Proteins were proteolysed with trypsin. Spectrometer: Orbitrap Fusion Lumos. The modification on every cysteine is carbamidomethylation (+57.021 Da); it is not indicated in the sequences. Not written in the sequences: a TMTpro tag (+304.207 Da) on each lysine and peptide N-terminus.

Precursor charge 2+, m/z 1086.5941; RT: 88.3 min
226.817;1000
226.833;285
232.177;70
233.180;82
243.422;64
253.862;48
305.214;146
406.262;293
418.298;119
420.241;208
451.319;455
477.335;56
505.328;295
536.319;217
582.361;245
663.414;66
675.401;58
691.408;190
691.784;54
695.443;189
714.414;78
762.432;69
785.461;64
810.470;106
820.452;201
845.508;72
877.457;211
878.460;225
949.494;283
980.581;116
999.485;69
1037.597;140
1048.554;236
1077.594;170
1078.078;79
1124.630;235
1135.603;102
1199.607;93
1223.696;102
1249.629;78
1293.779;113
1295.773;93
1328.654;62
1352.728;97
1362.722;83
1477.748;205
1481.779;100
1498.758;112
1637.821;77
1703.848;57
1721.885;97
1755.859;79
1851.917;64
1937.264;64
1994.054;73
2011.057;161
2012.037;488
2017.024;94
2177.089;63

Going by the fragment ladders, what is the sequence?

The 2+ precursor at m/z 1086.5941 corresponds to a neutral mass of 2171.174 Da.

Stepping through the y ions from the C-terminus, beginning from water plus a proton (19.018):
y1 451.319: +432.301 = K(+304.21)
y2 582.361: +131.042 = M
y3 695.443: +113.082 = L/I
y4 810.470: +115.027 = D
y6 980.581: +170.111 = maybe A + V, or G + L/I; order not shown
y7 1037.597: +57.016 = G
y8 1124.630: +87.033 = S
y9 1223.696: +99.066 = V
y10 1352.728: +129.032 = E
y11 1481.779: +129.051 = E
Spacing between the final y ion and MH+: 690.40 = a gap of unknown composition

Beginning at a proton (1.007), read the b ions from the N-terminus:
b1 406.262: +405.255 = T with the terminal +304.21
b2 505.328: +99.066 = V
b3 691.408: +186.080 = W
b4 820.452: +129.044 = E
b5 949.494: +129.042 = E
b6 1048.554: +99.060 = V
b7 1135.603: +87.049 = S
b(n) 1249.629: +114.026 = a gap consistent with N, or G + G
b(n) 1362.722: +113.093 = L/I
b(n) 1477.748: +115.026 = D
b(n) 1721.885: +244.137 = maybe F + P, or L/I + M; order not shown
From the last b ion to the whole peptide (MH+ - H2O): 432.29 = K(+304.21)

From b 1249.629, y 980.581 and the neutral mass: 57.02 = G

Match: TVWEEVSGGLDIMK, calculated mass 2171.179 Da. Note that the steps do not separate L from I.

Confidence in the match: high
Fragment assignments:
m/z 451.319: y1
m/z 582.361: y2
m/z 695.443: y3
m/z 810.470: y4
m/z 980.581: y6
m/z 1037.597: y7
m/z 1124.630: y8
m/z 1223.696: y9
m/z 1352.728: y10
m/z 1481.779: y11
m/z 406.262: b1
m/z 505.328: b2
m/z 691.408: b3
m/z 820.452: b4
m/z 949.494: b5
m/z 1048.554: b6
m/z 1135.603: b7
m/z 1249.629: b9
m/z 1362.722: b10
m/z 1477.748: b11
m/z 1721.885: b13
m/z 1703.848: b13-H2O
m/z 477.335: a2
m/z 663.414: a3
m/z 1077.594: precursor-H2O(2+)
m/z 1078.078: precursor-NH3(2+)
m/z 305.214: intact tag
Likely also present: IQEGIESLGGYADIFTR (2+), giving y4 536.319, b3 675.401, b5 845.508, y9 999.485, y11 1199.607, y12 1328.654, y14 1498.758, y16 1755.859